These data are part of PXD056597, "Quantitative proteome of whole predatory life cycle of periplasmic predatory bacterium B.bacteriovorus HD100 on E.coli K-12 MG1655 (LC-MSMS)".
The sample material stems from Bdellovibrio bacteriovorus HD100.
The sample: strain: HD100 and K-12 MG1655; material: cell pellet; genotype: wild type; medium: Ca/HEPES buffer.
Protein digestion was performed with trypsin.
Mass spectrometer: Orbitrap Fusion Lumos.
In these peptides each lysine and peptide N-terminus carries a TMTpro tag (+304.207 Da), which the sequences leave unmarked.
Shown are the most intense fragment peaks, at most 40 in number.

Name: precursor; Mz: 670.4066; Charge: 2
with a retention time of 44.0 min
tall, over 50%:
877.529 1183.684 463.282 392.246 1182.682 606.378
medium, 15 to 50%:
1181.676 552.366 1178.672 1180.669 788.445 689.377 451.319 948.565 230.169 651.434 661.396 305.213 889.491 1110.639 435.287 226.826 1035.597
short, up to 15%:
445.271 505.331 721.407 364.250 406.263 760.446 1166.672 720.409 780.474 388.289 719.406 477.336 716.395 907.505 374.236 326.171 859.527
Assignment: SAPEVTK
ID confidence: 99%
Backbone bonds with an ion: 6 of 6; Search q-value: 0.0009; Source protein: Putative phosphate regulon protein (Bd2761, Q6MJL4); Measured neutral mass: 1338.799 Da; Residues whose order the peaks leave open: none
Identified fragments:
mz,ion
305.213,intact tag
326.171,internal-PEV
364.250,a1
392.246,b1
435.287,a2
445.271,b2-H2O
451.319,y1
463.282,b2
552.366,y2
651.434,y3
661.396,prec-H2O 2+
689.377,b4
760.446,a5
780.474,y4
788.445,b5
877.529,y5
889.491,b6
948.565,y6